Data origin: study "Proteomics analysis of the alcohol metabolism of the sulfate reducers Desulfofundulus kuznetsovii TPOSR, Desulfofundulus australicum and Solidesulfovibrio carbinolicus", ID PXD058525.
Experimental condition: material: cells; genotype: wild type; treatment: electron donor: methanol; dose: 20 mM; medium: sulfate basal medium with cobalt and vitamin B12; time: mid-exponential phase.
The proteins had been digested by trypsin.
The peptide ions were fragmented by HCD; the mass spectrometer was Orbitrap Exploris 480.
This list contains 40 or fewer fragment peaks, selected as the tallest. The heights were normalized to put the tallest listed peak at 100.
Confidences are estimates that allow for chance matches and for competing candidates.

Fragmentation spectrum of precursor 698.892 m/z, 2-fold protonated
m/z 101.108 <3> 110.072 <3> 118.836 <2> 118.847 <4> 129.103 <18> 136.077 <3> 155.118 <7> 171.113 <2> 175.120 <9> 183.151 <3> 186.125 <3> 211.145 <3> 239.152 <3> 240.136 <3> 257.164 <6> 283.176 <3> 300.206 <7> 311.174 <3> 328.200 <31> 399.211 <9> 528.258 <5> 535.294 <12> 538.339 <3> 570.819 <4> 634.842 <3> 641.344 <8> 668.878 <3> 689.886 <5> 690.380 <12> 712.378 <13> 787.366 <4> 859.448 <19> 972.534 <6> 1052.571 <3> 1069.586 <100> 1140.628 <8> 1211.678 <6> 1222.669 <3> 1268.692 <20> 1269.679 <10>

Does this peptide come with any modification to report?
No modifications to list.

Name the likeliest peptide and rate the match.
KGAAPLFALESHR
Certainty: 99%

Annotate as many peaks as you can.
y1 175.120 | y3 399.211 | y4 528.258 | y5 641.344 | y6 712.378 | y7 859.448 | y8 972.534 | y9 1069.586 | y9^2+ 535.294 | y10 1140.628 | y10^2+ 570.819 | y11 1211.678 | y12 1268.692 | y12^2+ 634.842 | b2 186.125 | b3 257.164 | b4 328.200 | b6 538.339 | b12 1222.669 | y9-NH3 1052.571 | b3-H2O 239.152 | b3-NH3 240.136 | b4-NH3 311.174 | a1 101.108 | a4 300.206 | precursor-H2O^2+ 689.886 | precursor-NH3^2+ 690.380 | internal-PL-CO 183.151 | internal-PL 211.145 | imm. H 110.072

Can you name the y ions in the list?
y1, y3, y4, y5, y6, y7, y8, y9, y10, y11 and y12.

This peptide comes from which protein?
WD40 repeat domain-containing protein (C3Y92_08120, A0A4P6HKN5, Solidesulfovibrio carbinolicus), residues 299 to 311.